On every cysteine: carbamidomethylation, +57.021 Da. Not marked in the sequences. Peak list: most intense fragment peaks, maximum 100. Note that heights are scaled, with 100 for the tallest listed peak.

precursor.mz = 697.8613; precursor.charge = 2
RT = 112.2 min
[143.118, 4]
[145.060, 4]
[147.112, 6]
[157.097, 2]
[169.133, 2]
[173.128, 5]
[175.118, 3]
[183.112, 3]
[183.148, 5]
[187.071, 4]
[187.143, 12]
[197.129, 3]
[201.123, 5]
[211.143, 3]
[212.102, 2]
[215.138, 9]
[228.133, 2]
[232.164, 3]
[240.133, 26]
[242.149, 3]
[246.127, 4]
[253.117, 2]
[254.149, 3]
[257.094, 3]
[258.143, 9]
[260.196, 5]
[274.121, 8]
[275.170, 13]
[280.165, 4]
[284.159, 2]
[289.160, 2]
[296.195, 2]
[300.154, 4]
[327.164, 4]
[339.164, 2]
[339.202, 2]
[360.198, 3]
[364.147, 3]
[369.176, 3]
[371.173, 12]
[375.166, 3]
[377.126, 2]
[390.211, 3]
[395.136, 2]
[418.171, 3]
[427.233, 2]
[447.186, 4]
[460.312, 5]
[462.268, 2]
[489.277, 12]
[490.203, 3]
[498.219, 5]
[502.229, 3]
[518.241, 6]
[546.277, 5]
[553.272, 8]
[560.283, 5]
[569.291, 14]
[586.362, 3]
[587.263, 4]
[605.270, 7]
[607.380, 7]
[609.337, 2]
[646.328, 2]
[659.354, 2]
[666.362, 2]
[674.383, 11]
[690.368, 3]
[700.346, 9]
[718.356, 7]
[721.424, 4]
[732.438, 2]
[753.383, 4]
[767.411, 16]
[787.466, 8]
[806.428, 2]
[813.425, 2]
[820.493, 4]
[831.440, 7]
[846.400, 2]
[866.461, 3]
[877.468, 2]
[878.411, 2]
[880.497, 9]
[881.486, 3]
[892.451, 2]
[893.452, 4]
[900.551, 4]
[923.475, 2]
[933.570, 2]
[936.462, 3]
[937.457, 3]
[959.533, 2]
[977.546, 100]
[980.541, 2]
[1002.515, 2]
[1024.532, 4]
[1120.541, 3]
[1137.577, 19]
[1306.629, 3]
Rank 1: (+43.01)-TLCPLCFSILK
Chance of being right: 99%
Also possible: none in contention
Modifications: carbamylation on the N-terminus
Calculated mass: 1393.7098 Da
Precursor mass error: -1.2 ppm
Intensity explained: 55%
Bond coverage: 9 of 10
From protein: Activity-dependent neuroprotector homeobox protein (ADNP, Q9H2P0)
Protein's organism: Homo sapiens
Peak identities:
- y1, 147.11
- y2, 260.20
- y4, 460.31
- y5, 607.38
- y6, 767.41
- y7, 880.50
- y8, 977.55
- y8^2+, 489.28
- y9, 1137.58
- y9^2+, 569.29
- b1, 145.06
- b2, 258.14
- b3, 418.17
- y8-H2O, 959.53
- y9-NH3, 1120.54
- y9-H2O^2+, 560.28
- b2-H2O, 240.13
- int SI-CO, 173.13
- int SI-H2O, 183.11
- int PL-CO, 183.15
- int SI, 201.12
- int PL, 211.14
- int LC-CO, 246.13
- int LC, 274.12
- int LCP, 371.17
- int CFS-H2O, 377.13
- int CFS, 395.14
- int PLCF, 518.24
- int PLCFS, 605.27
- int PLCFSI, 718.36

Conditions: Sample origin: Homo sapiens. Conditions of this sample: strain: NB4; material: cells; medium: RPMI-1640; method: label-free nanoLC-MS/MS, Q Exactive, Top10 HCD. The proteins were cleaved with trypsin. Spectra were acquired by HCD fragmentation.